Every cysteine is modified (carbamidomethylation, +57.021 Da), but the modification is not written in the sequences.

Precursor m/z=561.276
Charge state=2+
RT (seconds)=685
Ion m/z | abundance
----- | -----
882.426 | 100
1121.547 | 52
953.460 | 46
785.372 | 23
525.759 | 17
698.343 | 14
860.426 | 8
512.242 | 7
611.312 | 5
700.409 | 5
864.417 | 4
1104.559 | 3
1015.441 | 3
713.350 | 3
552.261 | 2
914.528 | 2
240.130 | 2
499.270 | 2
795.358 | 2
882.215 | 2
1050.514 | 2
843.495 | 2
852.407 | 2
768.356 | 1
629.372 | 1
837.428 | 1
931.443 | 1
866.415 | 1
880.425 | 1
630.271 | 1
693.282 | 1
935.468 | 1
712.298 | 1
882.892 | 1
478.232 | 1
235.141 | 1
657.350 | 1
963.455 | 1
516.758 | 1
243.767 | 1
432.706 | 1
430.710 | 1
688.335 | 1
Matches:
#1 APAPSSVSSYR: 99%
PTMs: none
Calculated monoisotopic mass: 1120.5513 Da
Cleavages seen: 7 of 10
Organism: Periconia digitata
Measured neutral mass: 1120.537 Da
Peptide ends: one end was not made by the enzyme
Peaks accounted for: y4 (512.242), y5 (611.312), y6 (698.343), y7 (785.372), y8 (882.426), y9 (953.460), y10 (1050.514), y10++ (525.759), b3 (240.130), y8-H2O (864.417), y8-H2O++ (432.706), y10-H2O++ (516.758), p (1121.547)

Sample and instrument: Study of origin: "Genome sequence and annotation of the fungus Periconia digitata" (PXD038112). Sample from Periconia digitata. Sample conditions: strain: Y3 (CNCM I-4278); material: mycelium. enzyme=trypsin. The instrument in this experiment was timsTOF Pro.